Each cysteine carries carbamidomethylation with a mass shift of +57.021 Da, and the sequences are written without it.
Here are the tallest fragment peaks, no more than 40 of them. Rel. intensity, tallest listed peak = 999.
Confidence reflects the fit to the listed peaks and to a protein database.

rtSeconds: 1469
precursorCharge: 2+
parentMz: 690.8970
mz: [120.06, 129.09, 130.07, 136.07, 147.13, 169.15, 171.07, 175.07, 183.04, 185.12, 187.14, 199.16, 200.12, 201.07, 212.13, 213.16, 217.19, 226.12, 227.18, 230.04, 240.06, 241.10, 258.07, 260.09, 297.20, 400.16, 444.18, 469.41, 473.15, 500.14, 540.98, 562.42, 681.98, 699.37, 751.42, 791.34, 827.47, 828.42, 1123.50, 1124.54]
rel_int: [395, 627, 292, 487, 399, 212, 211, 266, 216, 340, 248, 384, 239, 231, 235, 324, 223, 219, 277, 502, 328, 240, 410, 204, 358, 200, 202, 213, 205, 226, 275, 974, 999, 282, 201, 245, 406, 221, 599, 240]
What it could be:
#1 QEPAQQAALALLK (prob. 99%)
Calculated monoisotopic mass: 1379.7773 Da | Precursor mass error: +1.6 ppm | Share of listed intensity explained: 48% | Bonds covered: 6 of 12 | Measured neutral mass: 1379.779 Da | Order not fixed by the main ion series: Q1-E2, P3-Q5, A7-L9, A10-L11
Annotation:
- y1, 147.13
- y2, 260.09
- y4, 444.18
- y7, 699.37
- y8, 827.47
- y11, 1123.50
- y11(2+), 562.42
- b2, 258.07
- y1-18, 129.09
- b2-18, 240.06
- a2, 230.04
- prec-18(2+), 681.98
- y8 M+1, 828.42
- y11 M+1, 1124.54

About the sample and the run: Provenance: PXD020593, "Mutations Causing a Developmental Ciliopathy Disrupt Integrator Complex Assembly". Species in the dataset: Drosophila melanogaster and Homo sapiens. Protease used: trypsin. Spectra were acquired on Orbitrap Fusion. Expect fragment mass errors of up to 0.5 m/z.